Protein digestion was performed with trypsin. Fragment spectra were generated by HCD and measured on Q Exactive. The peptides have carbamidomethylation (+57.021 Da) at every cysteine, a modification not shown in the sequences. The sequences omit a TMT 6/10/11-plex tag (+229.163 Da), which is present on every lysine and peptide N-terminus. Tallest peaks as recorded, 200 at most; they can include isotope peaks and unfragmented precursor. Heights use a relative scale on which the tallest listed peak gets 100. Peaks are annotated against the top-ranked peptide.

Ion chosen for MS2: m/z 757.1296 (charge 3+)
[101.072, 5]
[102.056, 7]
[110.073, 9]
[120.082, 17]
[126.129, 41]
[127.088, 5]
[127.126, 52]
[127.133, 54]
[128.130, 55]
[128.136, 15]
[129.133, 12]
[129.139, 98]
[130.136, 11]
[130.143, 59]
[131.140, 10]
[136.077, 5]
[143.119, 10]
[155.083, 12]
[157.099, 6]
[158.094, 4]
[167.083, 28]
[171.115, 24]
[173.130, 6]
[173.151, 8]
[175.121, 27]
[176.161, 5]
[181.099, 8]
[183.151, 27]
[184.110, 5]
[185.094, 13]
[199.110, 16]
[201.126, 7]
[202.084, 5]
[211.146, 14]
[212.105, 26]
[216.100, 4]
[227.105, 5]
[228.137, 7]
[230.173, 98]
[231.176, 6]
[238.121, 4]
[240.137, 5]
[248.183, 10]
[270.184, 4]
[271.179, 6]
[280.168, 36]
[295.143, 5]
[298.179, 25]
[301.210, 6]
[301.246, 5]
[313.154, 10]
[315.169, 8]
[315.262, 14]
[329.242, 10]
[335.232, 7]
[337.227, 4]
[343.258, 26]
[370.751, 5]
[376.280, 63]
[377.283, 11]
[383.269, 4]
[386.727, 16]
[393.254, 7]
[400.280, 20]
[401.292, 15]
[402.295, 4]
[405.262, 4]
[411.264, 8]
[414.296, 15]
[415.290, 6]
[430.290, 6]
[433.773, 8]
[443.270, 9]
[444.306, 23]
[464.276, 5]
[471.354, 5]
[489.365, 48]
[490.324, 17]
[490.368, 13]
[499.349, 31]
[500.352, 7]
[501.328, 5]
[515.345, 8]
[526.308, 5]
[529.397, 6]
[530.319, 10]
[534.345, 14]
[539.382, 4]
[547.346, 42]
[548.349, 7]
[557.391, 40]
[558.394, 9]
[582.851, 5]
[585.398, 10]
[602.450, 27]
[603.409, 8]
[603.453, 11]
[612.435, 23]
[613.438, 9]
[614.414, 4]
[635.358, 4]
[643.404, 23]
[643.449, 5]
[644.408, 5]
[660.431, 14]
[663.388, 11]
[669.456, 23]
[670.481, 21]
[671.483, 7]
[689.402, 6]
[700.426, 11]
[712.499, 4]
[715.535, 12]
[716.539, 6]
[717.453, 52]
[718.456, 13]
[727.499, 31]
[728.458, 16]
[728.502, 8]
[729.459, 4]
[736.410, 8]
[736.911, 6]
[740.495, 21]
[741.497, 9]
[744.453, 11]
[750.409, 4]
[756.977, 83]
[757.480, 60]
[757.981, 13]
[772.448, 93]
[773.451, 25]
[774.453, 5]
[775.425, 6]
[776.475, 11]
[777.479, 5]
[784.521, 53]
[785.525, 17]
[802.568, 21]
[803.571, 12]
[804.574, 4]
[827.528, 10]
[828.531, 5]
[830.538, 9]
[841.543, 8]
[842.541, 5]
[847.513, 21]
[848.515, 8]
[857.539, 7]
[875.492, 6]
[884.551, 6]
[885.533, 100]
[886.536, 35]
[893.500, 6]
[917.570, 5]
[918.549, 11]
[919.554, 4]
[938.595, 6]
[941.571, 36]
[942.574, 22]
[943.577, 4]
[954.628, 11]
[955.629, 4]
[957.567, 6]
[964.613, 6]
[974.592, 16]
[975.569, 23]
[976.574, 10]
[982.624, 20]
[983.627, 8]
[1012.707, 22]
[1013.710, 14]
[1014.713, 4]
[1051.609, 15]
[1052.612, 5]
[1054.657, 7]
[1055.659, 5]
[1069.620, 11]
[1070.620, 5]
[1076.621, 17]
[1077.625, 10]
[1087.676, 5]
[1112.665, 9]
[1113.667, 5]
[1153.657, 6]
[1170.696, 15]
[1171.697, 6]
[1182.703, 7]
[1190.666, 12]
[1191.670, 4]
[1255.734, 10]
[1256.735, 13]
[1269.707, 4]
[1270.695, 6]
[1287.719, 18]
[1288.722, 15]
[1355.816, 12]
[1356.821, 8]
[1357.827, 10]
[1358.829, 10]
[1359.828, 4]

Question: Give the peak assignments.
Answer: 490.324 [y_2] | 547.346 [y_3] | 660.431 [y_4] | 717.453 [y_5] | 830.538 [y_6] | 917.570 [y_7] | 974.592 [y_8] | 1087.676 [y_9] | 301.210 [b_1] | 414.296 [b_2] | 515.345 [b_3] | 643.404 [b_4] | 772.448 [b_5] | 885.533 [b_6] | 1069.620 [b_8] | 1182.703 [b_9] | 530.319 [y_3-NH3] | 700.426 [y_5-NH3] | 957.567 [y_8-NH3] | 1051.609 [b_8-H2O] | 744.453 [a_5] | 857.539 [a_6] | 228.137 [int GLG] | 280.168 [int LPS-H2O] | 298.179 [int LPS] | 315.169 [int GSIG] | 411.264 [int LPSL] | 585.398 [int GLGK] | 101.072 [imm(Q)] | 102.056 [imm(E)] | 230.173 [cleaved tag] | 126.129 [tag reporter] | 127.126 [tag reporter] | 127.133 [tag reporter] | 128.130 [tag reporter] | 128.136 [tag reporter] | 129.133 [tag reporter] | 129.139 [tag reporter] | 130.136 [tag reporter] | 130.143 [tag reporter] | 131.140 [tag reporter] | 231.176 [cleaved tag M+1] | 548.349 [y_3 M+1] | 644.408 [b_4 M+1] | 718.456 [y_5 M+1] | 773.451 [b_5 M+1] | 774.453 [b_5 M+2] | 886.536 [b_6 M+1] | 1052.612 [b_8-H2O M+1] | 1070.620 [b_8 M+1]

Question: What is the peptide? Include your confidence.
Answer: {"AITQELPSLLGSIGLGKN": "90%"}

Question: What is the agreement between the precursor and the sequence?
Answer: Compared with the calculated m/z (757.1226), the error amounts to +9.3 ppm.

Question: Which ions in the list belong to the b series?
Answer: b1, b2, b3, b4, b5, b6, b8 and b9.

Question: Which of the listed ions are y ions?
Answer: y2, y3, y4, y5, y6, y7, y8 and y9.